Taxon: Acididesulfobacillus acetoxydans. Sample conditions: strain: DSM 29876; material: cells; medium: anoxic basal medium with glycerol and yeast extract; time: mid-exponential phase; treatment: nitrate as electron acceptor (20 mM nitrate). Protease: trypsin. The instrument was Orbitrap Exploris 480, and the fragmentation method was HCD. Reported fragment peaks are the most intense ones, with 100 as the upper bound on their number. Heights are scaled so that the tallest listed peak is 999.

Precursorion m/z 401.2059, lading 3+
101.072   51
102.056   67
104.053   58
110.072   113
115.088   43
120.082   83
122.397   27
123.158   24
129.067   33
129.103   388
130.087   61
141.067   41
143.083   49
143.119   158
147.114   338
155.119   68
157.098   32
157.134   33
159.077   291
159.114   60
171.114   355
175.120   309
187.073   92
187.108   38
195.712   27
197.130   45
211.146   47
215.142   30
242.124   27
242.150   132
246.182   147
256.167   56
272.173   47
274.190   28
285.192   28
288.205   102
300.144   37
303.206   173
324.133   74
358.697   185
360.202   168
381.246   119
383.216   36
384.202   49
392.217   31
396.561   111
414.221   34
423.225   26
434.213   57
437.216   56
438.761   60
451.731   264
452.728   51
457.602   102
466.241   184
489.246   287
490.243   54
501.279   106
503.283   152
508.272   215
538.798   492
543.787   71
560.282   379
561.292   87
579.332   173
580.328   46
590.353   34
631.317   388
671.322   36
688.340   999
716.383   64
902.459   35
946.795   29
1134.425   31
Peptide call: DALGEHIYQR
Estimated confidence: very strong, 99%
Elemental formula: C52H80N16O17; Calculated mass: 1200.5887 Da; Share of listed intensity explained: 27%; Cleavages seen: 8 of 9; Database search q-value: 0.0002; From protein: Glutamine synthetase (DEACI_1897, A0A8S0VWU5); Residues: 404-413; Protein's organism: Acididesulfobacillus acetoxydans; Precursor neutral mass: 1200.596 Da; Order not fixed by the main ion series: Y8-Q9
Marked peaks: {"101.072": "imm(Q)", "102.056": "imm(E)", "110.072": "imm(H)", "159.077": "a(2)", "175.120": "y(1)", "187.073": "b(2)", "242.150": "internal-ALG", "324.133": "internal-GEH", "358.697": "y(5)^2+", "414.221": "y(6)-H2O^2+", "423.225": "y(6)^2+", "437.216": "internal-LGEH", "451.731": "y(7)^2+", "466.241": "y(3)", "508.272": "y(8)^2+", "543.787": "y(9)^2+", "579.332": "y(4)", "716.383": "y(5)", "902.459": "y(7)"}